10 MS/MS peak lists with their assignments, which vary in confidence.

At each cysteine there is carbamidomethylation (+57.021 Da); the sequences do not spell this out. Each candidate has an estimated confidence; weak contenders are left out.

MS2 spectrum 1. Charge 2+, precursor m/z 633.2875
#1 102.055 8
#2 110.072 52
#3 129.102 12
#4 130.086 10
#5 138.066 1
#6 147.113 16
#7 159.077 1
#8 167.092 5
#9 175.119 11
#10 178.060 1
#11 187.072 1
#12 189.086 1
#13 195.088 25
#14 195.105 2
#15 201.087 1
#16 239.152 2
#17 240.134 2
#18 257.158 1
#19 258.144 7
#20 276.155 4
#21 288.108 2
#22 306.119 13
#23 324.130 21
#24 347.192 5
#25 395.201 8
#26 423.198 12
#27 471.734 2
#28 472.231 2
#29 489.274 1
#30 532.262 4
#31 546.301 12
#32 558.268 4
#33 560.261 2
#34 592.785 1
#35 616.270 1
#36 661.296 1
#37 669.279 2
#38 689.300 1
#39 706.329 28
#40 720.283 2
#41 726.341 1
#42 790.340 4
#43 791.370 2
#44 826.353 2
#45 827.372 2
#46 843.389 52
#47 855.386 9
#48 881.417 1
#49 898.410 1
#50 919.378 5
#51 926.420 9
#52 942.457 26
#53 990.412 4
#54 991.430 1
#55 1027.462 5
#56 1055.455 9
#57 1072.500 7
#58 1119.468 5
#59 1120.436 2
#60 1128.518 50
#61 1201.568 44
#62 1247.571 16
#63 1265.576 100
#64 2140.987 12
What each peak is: Imm-E = 102.055; y1-18 = 129.102; y1-17 = 130.086; y1 = 147.113; b2-17 = 239.152; y2-18 = 258.144; y2 = 276.155; y3 = 347.192; b4 = 532.262; b5 = 661.296; b6-64 = 726.341; b6 = 790.340; b7-64 = 855.386; b7 = 919.378; b8-64 = 926.420; b8 = 990.412; b9 = 1119.468
Assignment: VREM[Oxidation]EEEAEK, very likely, 90%
Chemical formula: C50H84N14O22S; Calculated monoisotopic mass: 1264.5605 Da; Share of listed intensity explained: 16%; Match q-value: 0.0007; Observed mass: 1264.560 Da
Likely also present: HGEVHCGTNVR [z=2] - y1 = 175.119; b2 = 195.088; b3 = 324.130; b4 = 423.198; y4 = 489.274; y5 = 546.301; y6 = 706.329; b6 = 720.283; y7 = 843.389; y8 = 942.457; y10 = 1128.518

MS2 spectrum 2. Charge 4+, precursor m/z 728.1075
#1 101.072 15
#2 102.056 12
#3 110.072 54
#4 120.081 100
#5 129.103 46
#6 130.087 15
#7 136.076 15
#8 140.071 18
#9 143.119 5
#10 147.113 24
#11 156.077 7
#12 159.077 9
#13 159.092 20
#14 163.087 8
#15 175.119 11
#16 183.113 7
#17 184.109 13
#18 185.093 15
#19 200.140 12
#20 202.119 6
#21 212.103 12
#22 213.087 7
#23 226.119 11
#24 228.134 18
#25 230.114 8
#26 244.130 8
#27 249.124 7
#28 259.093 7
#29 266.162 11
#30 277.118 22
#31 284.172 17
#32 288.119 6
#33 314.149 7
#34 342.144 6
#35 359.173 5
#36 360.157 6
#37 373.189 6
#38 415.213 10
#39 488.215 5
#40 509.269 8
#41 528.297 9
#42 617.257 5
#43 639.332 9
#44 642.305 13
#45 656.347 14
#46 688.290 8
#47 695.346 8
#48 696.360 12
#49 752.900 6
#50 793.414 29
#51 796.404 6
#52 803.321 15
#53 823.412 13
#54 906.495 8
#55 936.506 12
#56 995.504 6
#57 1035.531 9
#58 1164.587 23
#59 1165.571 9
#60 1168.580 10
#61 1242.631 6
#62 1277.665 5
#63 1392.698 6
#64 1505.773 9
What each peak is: a1 = 101.072; Imm-E = 102.056; Imm-H = 110.072; Imm-F = 120.081; y1-18 = 129.103; y1-17 = 130.087; y1 = 147.113; int. LN-28 = 200.140; a2 = 202.119; b2-18 = 212.103; b2-17 = 213.087; int. LN = 228.134; b2 = 230.114; int. DK = 244.130; int. TF = 249.124; int. EE = 259.093; y2-18 = 266.162; int. FE = 277.118; y2 = 284.172; b3-18 = 359.173; b3-17 = 360.157; int. QLM = 373.189; y3 = 415.213; b4-18 = 488.215; y8-18^2 = 509.269; y4 = 528.297; b5-18 = 617.257; y10^2 = 639.332; y5 = 656.347; b6-18 = 688.290; y11^2 = 696.360; y12^2 = 752.900; y6 = 793.414; b7-18 = 803.321; y7 = 906.495; y8 = 1035.531; y9 = 1164.587; y10 = 1277.665
Assignment: QTFEEADKNGDGLLNIEEIHQLMHK, near certain, 99%
Chemical formula: C125H197N35O43S; Calculated monoisotopic mass: 2908.4025 Da; Share of listed intensity explained: 70%; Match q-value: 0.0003; From protein: 1-phosphatidylinositol 4,5-bisphosphate phosphodiesterase eta-1 (PLCH1, Q4KWH8); Observed mass: 2908.401 Da

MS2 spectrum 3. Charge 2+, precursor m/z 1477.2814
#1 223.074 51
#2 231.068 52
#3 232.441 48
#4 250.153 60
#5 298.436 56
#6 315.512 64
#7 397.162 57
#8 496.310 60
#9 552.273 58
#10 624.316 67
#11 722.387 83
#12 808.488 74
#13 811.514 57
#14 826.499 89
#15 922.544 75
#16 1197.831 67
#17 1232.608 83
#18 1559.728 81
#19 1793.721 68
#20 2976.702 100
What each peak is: b5-18 = 496.310; y4 = 552.273; y6 = 722.387; b8-18 = 808.488; b8 = 826.499; b9-17 = 922.544; y11 = 1232.608; y14 = 1559.728
Assignment: TVLLSLQALLAAAEPDDPQDAVVANQYK, toss-up, 60%
Observed mass: 2952.548 Da

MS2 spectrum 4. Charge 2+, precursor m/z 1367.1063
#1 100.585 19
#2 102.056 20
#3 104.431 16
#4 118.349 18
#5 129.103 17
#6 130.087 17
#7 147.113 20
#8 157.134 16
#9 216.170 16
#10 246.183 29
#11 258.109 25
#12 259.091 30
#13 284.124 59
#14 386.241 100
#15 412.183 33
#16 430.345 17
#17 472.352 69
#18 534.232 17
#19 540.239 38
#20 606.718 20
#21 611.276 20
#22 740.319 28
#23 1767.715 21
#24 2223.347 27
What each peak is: Imm-E = 102.056; y1-18 = 129.103; y1-17 = 130.087; y1 = 147.113; y2 = 246.183; int. EQ = 258.109; int. EE = 259.091; b3 = 284.124; b4 = 412.183; y4 = 472.352; b5 = 540.239; b6 = 611.276; b7 = 740.319
Assignment: PGEQQAEEEEEEEMQEEMVLLVK, very likely, 90%
Chemical formula: C113H181N27O47S2; Calculated monoisotopic mass: 2732.2045 Da; Share of listed intensity explained: 59%; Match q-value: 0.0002; From protein: Zinc finger protein 771 (ZNF771, Q7L3S4); Observed mass: 2732.198 Da

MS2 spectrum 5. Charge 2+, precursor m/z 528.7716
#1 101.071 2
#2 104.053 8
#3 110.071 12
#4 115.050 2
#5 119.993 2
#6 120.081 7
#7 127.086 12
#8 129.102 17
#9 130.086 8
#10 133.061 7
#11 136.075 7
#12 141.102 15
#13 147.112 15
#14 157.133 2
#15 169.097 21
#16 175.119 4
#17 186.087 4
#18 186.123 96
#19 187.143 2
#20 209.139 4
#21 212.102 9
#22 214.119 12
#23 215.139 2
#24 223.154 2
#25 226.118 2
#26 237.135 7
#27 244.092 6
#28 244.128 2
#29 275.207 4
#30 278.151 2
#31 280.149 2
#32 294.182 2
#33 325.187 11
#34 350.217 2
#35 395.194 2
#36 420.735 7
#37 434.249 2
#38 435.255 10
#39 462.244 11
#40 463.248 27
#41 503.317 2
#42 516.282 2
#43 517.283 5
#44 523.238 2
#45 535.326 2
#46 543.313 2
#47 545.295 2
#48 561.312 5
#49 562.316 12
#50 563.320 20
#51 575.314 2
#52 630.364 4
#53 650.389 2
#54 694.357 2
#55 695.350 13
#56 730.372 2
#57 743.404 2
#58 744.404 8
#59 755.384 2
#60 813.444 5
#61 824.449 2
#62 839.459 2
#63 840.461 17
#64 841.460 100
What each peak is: Imm-Q = 101.071; Imm-F = 120.081; y1-18 = 129.102; y1-17 = 130.086; Imm-Y = 136.075; y1 = 147.112; b2 = 244.092; y2 = 275.207; y4 = 503.317; y5 = 650.389; y6 = 813.444
Assignment: DQYFLDKK, very likely, 90%
Chemical formula: C49H73N11O15; Calculated monoisotopic mass: 1055.5288 Da; Share of listed intensity explained: 13%; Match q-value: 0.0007; From protein: Structural maintenance of chromosomes protein 3 (SMC3, Q9UQE7); Observed mass: 1055.529 Da

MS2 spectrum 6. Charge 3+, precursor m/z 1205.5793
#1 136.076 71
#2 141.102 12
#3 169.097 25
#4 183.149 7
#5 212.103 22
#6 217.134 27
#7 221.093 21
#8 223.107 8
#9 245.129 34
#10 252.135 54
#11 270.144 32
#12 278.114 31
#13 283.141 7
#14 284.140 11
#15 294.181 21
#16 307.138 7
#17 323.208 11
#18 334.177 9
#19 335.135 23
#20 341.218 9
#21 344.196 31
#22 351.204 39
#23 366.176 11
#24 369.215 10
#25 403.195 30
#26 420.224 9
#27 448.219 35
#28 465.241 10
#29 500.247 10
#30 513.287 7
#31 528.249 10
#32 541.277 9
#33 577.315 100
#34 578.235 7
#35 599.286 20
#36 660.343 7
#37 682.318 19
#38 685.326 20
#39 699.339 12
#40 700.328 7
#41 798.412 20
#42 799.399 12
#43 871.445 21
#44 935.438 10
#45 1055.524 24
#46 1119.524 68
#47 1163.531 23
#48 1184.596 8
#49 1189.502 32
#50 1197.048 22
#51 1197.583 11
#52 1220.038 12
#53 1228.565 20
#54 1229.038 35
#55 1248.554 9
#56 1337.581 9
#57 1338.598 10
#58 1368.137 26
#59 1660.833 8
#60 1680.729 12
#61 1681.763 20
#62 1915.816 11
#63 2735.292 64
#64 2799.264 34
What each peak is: Imm-Y = 136.076; int. PAT-18 = 252.135; int. PAT = 270.144; int. NPA = 283.141; y2 = 294.181; b3 = 334.177; int. GYN = 335.135; int. VPF = 344.196; int. PATV = 369.215; a4 = 420.224; b4 = 448.219; b5-17 = 528.249; int. PISGW = 541.277; y4 = 577.315; b6-17 = 599.286; b7-18 = 699.339; b7-17 = 700.328; b8-18 = 798.412; b8-17 = 799.399; y7-64 = 871.445; y7 = 935.438; y9-64 = 1055.524; y9 = 1119.524; y21-17^2 = 1220.038; y21^2 = 1228.565; y10 = 1248.554; y16 = 1915.816; y24-64 = 2735.292; y24 = 2799.264
Assignment: IGYNPATVPFVPISGWHGDNMLEPSPNM[Oxidation]PWFK, very likely, 90%
Chemical formula: C169H240N40O45S2; Calculated monoisotopic mass: 3613.7163 Da; Share of listed intensity explained: 56%; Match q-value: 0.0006; From protein: Elongation factor 1-alpha 2 (EEF1A2, Q05639); Observed mass: 3613.716 Da

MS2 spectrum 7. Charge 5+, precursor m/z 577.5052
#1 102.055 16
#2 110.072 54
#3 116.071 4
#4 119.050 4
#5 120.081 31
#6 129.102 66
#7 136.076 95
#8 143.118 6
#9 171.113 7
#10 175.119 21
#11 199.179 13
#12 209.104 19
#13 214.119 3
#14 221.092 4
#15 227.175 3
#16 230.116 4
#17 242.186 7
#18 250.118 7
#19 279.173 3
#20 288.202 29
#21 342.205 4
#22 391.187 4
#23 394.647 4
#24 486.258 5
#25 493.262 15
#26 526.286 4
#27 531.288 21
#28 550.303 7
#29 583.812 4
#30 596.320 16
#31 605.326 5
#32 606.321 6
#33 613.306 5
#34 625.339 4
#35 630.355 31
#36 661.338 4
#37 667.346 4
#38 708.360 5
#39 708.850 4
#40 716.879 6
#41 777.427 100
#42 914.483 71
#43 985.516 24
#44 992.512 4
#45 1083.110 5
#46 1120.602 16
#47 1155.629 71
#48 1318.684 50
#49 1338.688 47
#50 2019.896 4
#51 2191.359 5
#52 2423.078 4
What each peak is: Imm-E = 102.055; Imm-H = 110.072; Imm-F = 120.081; Imm-Y = 136.076; int. GL-28 = 143.118; int. GL = 171.113; y1 = 175.119; int. LL-28 = 199.179; int. AH = 209.104; int. VN = 214.119; int. YG = 221.092; int. LL = 227.175; b2 = 242.186; y2 = 288.202; b4 = 486.258; y8^2 = 493.262; y4 = 531.288; b11-18^2 = 596.320; b11^2 = 605.326; y5 = 630.355; b12-17^2 = 661.338; y12-17^2 = 708.360; y12^2 = 716.879; y6 = 777.427; y7 = 914.483; y8 = 985.516; b10-18 = 1120.602; y10 = 1155.629; y11 = 1318.684; b12 = 1338.688
Assignment: LKEDLLSHTTAELNYGLAHFVNEIR, near certain, 98%
Chemical formula: C129H203N35O40; Calculated monoisotopic mass: 2882.4927 Da; Share of listed intensity explained: 83%; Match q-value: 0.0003; From protein: Zinc finger MYM-type protein 2 (ZMYM2, Q9UBW7); Observed mass: 2882.490 Da

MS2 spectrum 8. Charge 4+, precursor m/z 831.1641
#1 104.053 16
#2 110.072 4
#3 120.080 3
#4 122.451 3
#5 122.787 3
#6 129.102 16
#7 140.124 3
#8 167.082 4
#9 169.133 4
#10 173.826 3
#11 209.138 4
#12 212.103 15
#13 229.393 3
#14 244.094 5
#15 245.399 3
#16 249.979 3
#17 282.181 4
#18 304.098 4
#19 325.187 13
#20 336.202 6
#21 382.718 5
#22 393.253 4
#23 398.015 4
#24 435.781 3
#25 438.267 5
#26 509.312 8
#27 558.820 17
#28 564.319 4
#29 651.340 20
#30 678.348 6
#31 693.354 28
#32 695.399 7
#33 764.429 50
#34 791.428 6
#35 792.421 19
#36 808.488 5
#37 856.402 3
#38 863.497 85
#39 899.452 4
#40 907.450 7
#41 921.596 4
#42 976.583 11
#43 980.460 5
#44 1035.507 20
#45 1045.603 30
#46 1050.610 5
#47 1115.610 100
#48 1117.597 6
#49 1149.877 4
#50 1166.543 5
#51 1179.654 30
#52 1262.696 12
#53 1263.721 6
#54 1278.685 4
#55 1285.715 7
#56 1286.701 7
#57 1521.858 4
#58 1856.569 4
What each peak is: Imm-M = 104.053; Imm-H = 110.072; Imm-F = 120.080; y1-18 = 129.102; a2 = 209.138; b3 = 336.202; y3 = 438.267; y4 = 509.312; b5 = 564.319; b6 = 693.354; y6 = 695.399; a7 = 764.429; b7 = 792.421; y7 = 808.488; b15-18^2 = 856.402; b8 = 907.450; b9 = 1035.507; y9 = 1050.610; b10 = 1166.543; y10 = 1179.654
Assignment: HVVLDEVDQMLDMGFADQVEEILSVAYKK, very likely, 90%
Chemical formula: C147H233N35O48S2; Calculated monoisotopic mass: 3320.6309 Da; Share of listed intensity explained: 36%; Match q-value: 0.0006; From protein: Nucleolar RNA helicase 2 (DDX21, Q9NR30); Observed mass: 3320.627 Da

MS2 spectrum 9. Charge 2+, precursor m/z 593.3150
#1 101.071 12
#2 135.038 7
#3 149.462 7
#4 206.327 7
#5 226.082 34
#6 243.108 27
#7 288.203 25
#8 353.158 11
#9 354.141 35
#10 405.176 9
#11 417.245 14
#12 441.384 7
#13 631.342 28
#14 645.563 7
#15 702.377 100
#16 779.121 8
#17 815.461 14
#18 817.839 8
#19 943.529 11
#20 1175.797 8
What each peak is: a1 = 101.071; b2-17 = 226.082; b2 = 243.108; y2 = 288.203; b3-18 = 353.158; b3-17 = 354.141; y3 = 417.245; y5 = 631.342; y6 = 702.377; y7 = 815.461; y8 = 943.529
Assignment: QNQIAVDEIR, near certain, 99%
Chemical formula: C49H84N16O18; Calculated monoisotopic mass: 1184.6149 Da; Share of listed intensity explained: 82%; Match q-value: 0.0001; From protein: Myeloperoxidase (MPO, P05164); Observed mass: 1184.615 Da

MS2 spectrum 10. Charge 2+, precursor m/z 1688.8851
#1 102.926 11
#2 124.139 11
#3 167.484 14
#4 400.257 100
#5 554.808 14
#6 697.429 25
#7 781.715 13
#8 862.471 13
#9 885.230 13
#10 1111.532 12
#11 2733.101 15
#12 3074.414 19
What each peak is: y4 = 400.257; y7 = 697.429
Assignment: GMAPYGPLAASSLLSQQYAASLGLGAGFPSIPVGK, toss-up, 60%
Observed mass: 3375.756 Da

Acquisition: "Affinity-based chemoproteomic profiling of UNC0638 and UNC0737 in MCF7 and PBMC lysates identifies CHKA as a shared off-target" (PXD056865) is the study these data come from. The sample material stems from Homo sapiens. Lysates competed with 20 µM compound or DMSO, enriched on UNC0965 streptavidin beads, eluted, reduced, alkylated, precipitated, trypsin digested, SPE desalted; nano-UPLC EASY-spray C18, 60 min gradient, Q Exactive DDA top15 HCD, label-free quantification. Enzyme: trypsin. The mass spectrometer was Q Exactive. The peak lists were processed by MaxQuant, which moves fragments of known charge to their 1+ m/z.